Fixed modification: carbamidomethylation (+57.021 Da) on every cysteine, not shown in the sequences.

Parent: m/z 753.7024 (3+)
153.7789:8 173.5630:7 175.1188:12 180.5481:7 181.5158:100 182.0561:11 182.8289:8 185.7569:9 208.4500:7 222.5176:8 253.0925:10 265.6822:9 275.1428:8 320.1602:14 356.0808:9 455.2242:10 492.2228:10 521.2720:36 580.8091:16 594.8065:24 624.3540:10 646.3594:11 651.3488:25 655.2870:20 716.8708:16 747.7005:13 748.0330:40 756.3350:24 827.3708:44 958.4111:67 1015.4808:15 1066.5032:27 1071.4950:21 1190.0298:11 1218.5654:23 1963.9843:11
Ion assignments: y1 175.12, y4 492.22, y5 655.29, y6 756.34, y7 827.37, y8 958.41, y9 1071.50, y10 1218.57, y17 2+ 1015.48, b9 2+ 521.27, b10 2+ 594.81, b11 2+ 651.35, b12 2+ 716.87, parent-H2O 3+ 747.70, parent-NH3 3+ 748.03, int(HD) 253.09, int(TAF) 320.16
Interpretation: KTAFIVEHDFIMATYMADR (prob. 99%)
Chemical formula: C102H155N25O29S2 | Mass error: -0.5 ppm | Bond coverage: 9 of 18 | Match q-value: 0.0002 | Stretches of unproven order: K1-T2, A3-D9, M16-D18

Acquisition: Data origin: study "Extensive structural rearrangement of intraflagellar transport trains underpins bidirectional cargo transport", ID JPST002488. The sample comes from Chlamydomonas reinhardtii. Experimental condition: strain: CC-4422 (dhc1b-3, mt+); genotype: dhc1b-3 temperature-sensitive dynein-2 heavy chain mutant; material: cilia; treatment: 34 °C for 10 hours, in situ DSSO cross-linking; medium: Tris-acetate-phosphate (TAP); extract: DSSO cross-linked peptides, size exclusion chromatography fraction; fraction: SEC C4. Cleaved with trypsin. MS instrument: Orbitrap Eclipse.